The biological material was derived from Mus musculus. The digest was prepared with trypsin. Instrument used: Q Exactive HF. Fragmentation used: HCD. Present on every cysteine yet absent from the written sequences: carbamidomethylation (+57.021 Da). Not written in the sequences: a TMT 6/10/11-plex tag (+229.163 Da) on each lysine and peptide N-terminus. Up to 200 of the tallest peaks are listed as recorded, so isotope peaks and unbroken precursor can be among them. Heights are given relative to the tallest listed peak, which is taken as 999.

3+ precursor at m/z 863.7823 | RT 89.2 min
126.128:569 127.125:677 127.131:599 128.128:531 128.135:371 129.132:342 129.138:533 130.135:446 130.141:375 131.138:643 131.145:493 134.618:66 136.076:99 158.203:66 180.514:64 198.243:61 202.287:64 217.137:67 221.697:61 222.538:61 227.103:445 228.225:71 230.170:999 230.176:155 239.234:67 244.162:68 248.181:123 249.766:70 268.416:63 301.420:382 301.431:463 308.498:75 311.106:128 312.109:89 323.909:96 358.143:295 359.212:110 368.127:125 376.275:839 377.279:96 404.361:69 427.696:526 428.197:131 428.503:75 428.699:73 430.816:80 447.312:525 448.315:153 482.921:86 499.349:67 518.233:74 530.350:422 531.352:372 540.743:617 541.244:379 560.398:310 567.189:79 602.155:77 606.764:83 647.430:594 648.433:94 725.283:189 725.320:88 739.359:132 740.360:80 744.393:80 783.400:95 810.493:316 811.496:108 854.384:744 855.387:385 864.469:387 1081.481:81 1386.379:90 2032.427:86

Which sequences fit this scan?
EHENDPEMLVDLQYSLAK
How sure: confident
Other contenders: none close

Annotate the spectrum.
230.170 tag ion, 376.275 y1+, 854.384 b5+, 127.125 tag reporter, 131.138 tag reporter, 540.743 b7++, 127.131 tag reporter, 647.430 y4+, 126.128 tag reporter, 129.138 tag reporter, 128.128 tag reporter, 427.696 b5++, 447.312 y2+, 131.145 tag reporter, 130.135 tag reporter, 227.103 internal PE, 855.387 b5+ 13C, 541.244 b7++ 13C, 130.141 tag reporter, 128.135 tag reporter, 129.132 tag reporter, 810.493 y5+, 560.398 y3+, 358.143 internal PEM, 448.315 y2+ 13C, 739.359 b4+, 428.197 b5++ 13C, 359.212 b1+, 811.496 y5+ 13C, 136.076 imm Y, 377.279 y1+ 13C, 648.433 y4+ 13C, 740.360 b4+ 13C, 428.699 b5++ 13C2

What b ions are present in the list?
b1, b4, b5 and b7.

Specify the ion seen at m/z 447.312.
m/z 447.312 is due to y2+, that is, the last 2 residues (AK), charge 1+.

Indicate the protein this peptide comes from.
Dedicator of cytokinesis protein 9 (Dock9, Q8BIK4), residues 1597 to 1614.